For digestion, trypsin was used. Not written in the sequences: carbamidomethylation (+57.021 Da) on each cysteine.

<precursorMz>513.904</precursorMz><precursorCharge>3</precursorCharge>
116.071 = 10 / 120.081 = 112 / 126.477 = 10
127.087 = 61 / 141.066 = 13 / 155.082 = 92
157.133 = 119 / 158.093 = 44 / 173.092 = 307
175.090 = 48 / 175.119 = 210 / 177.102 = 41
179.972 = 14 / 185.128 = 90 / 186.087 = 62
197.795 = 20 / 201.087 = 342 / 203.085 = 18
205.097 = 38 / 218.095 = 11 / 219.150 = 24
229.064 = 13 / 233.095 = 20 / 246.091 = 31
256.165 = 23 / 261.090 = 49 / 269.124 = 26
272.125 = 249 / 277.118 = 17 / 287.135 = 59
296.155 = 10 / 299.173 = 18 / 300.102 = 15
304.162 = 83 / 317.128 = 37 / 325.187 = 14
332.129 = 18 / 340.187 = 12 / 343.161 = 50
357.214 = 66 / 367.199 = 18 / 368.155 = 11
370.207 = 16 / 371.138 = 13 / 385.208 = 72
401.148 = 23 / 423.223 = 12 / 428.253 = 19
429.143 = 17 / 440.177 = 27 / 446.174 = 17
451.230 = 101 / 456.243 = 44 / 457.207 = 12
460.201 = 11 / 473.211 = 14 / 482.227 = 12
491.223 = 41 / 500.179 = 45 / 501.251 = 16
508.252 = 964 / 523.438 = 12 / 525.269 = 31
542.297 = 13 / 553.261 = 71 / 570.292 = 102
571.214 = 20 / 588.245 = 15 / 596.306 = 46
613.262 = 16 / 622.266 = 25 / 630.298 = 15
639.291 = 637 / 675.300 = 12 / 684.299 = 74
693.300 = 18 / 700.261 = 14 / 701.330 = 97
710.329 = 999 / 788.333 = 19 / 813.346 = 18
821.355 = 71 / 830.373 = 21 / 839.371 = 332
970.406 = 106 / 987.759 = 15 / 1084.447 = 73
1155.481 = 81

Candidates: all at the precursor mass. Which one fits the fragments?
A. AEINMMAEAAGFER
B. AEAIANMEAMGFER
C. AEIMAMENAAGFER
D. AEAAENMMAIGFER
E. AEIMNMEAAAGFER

B.

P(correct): 99%
Matched peaks: 710.329 y6; 508.252 y4; 639.291 y5; 201.087 b2; 839.371 y7; 173.092 a2; 272.125 b3; 175.119 y1; 157.133 internal-AI-CO; 120.081 imm. F; 970.406 y8; 570.292 b6; 451.230 y3; 701.330 b7; 185.128 internal-AI; 304.162 y2; 1155.481 y10; 684.299 b7-NH3; 1084.447 y9; 385.208 b4; 553.261 b6-NH3; 821.355 y7-H2O; 357.214 a4; 186.087 internal-AN; 287.135 y2-NH3; 261.090 internal-ME; 175.090 internal-AM-CO; 158.093 y1-NH3; 456.243 b5; 491.223 y4-NH3; 177.102 internal-GF-CO; 205.097 internal-GF; 317.128 internal-ANM; 246.091 internal-NM; 622.266 y5-NH3; 256.165 internal-AIA; 830.373 b8; 233.095 internal-ME-CO; 428.253 a5; 299.173 internal-IAN; 813.346 b8-NH3; 367.199 b4-H2O; 332.129 internal-MEA; 693.300 y6-NH3; 203.085 internal-AM; 277.118 internal-FE; 370.207 internal-AIAN; 542.297 a6; 218.095 internal-NM-CO